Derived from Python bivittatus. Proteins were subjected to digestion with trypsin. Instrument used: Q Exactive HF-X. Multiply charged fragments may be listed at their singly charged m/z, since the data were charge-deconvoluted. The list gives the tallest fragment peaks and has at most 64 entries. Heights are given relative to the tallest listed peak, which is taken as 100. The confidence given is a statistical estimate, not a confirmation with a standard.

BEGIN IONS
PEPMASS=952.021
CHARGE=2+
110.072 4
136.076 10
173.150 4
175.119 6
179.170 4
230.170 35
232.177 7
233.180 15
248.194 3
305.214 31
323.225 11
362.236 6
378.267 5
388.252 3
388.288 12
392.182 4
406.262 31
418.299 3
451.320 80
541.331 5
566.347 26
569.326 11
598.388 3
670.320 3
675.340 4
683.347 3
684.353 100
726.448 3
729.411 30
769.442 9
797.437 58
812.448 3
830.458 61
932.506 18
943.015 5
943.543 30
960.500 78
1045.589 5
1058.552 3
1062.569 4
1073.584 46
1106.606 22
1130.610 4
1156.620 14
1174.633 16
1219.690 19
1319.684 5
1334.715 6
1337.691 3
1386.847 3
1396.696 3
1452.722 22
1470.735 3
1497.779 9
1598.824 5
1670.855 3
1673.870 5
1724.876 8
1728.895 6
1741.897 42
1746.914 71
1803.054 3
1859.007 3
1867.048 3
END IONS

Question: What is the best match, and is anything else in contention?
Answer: [+304.2071]-TYDLYITYDK[+304.2071], 0.99

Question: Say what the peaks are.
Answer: 136.076 -> immonium Y | 305.214 -> whole tag | 378.267 -> a1 | 392.182 -> internal YDL | 406.262 -> b1 | 451.320 -> y1 | 541.331 -> a2 | 566.347 -> y2 | 569.326 -> b2 | 684.353 -> b3 | 729.411 -> y3 | 769.442 -> a4 | 797.437 -> b4 | 812.448 -> y4-H2O | 830.458 -> y4 | 932.506 -> a5 | 943.015 -> p-H2O^2+ | 943.543 -> y5 | 960.500 -> b5 | 1045.589 -> a6 | 1073.584 -> b6 | 1106.606 -> y6 | 1156.620 -> b7-H2O | 1174.633 -> b7 | 1219.690 -> y7 | 1319.684 -> b8-H2O | 1334.715 -> y8 | 1337.691 -> b8 | 1452.722 -> b9 | 1497.779 -> y9

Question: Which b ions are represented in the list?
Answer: b1, b2, b3, b4, b5, b6, b7, b8 and b9.

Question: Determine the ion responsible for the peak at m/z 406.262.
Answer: The ion at m/z 406.262 is b1, corresponding to the first residue (T), charge 1+.